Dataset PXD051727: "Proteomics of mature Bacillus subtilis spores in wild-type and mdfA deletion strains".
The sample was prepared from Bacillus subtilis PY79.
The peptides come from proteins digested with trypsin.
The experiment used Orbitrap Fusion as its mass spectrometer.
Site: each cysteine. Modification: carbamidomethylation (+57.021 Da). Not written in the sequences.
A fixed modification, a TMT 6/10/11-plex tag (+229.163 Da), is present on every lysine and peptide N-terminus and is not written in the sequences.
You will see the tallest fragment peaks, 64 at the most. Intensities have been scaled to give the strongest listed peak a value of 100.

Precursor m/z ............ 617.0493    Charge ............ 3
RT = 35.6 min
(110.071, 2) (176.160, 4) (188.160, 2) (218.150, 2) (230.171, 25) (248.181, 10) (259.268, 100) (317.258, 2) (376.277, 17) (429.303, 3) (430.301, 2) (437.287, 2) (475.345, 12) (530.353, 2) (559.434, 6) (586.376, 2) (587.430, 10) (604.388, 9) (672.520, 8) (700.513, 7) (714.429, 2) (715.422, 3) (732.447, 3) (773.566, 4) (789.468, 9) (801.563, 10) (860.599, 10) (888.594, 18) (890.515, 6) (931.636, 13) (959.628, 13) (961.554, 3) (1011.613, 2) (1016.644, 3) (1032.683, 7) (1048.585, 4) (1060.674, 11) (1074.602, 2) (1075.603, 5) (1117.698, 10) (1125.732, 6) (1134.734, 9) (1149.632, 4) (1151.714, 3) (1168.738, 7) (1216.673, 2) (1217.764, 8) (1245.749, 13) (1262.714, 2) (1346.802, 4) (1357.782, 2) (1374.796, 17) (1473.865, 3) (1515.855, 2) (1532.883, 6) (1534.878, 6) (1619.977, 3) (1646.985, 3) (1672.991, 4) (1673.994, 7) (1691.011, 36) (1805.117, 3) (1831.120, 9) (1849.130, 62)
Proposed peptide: KITSATGQEVK
Conf.: 99%
Modified residues: only the fixed ones | Precursor mass error: -1.5 ppm | Explained intensity: 57% | Bond coverage: 10 of 10 | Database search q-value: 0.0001 | From protein: Swarming motility protein SwrC (swrC, O31501) | Protein positions: 799-809 | Taxon: Bacillus subtilis | Observed mass: 1848.126 Da | Order taken from the database: none
Fragment annotation: 230.17: tag ion | 376.28: y1 | 475.35: y2 | 559.43: a1 | 586.38: y3-H2O | 587.43: b1 | 604.39: y3 | 672.52: a2 | 700.51: b2 | 714.43: y4-H2O | 715.42: y4-NH3 | 732.45: y4 | 773.57: a3 | 789.47: y5 | 801.56: b3 | 860.60: a4 | 888.59: b4 | 890.52: y6 | 931.64: a5 | 959.63: b5 | 961.55: y7 | 1032.68: a6 | 1048.59: y8 | 1060.67: b6 | 1117.70: b7 | 1149.63: y9 | 1217.76: a8 | 1245.75: b8 | 1262.71: y10 | 1346.80: a9 | 1357.78: b9-NH3 | 1374.80: b9 | 1473.87: b10 | 1849.13: parent